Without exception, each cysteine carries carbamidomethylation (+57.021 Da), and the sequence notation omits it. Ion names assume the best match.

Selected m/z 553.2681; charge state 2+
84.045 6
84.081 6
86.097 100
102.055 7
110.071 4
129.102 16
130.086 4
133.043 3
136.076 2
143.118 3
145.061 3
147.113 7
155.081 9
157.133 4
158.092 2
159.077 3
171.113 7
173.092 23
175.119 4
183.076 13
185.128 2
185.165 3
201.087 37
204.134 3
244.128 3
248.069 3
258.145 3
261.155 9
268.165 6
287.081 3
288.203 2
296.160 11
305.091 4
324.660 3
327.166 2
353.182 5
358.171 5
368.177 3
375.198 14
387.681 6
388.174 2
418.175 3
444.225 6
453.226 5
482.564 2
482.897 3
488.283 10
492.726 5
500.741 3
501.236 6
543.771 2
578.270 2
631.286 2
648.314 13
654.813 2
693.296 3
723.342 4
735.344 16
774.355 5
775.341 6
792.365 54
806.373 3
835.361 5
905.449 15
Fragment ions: 147.113: y1, 261.155: y2, 375.198: y3, 488.283: y4, 648.314: y5, 324.660: y5(2+), 735.344: y6, 368.177: y6(2+), 792.365: y7, 905.449: y8, 453.226: y8(2+), 201.087: b2, 129.102: y1-18, 130.086: y1-17, 244.128: y2-17, 358.171: y3-17, 631.286: y5-17, 774.355: y7-18, 775.341: y7-17, 387.681: y7-18(2+), 388.174: y7-17(2+), 444.225: y8-18(2+), 183.076: b2-18, 296.160: b3-18, 353.182: b4-18, 102.055: a1, 173.092: a2, 143.118: internal LG-28, 145.061: internal GS, 157.133: internal AL-28, 171.113: internal LG, 185.128: internal AL, 248.069: internal SC, 258.145: internal LGS, 287.081: internal GSC-18, 305.091: internal GSC, 418.175: internal LGSC, 84.045: imm. E-18, 84.081: imm. K-17, 86.097: imm. L/I, 133.043: imm. C(cam)
Proposed peptides:
#1 EALGSCLNNK | very high
Elemental formula: C44H76N14O17S | Precursor error: -1.5 ppm | Intensity explained: 85% | Order not fixed by the main ion series: E1-A2

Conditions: Derived from Homo sapiens. Fragmentation technique: HCD.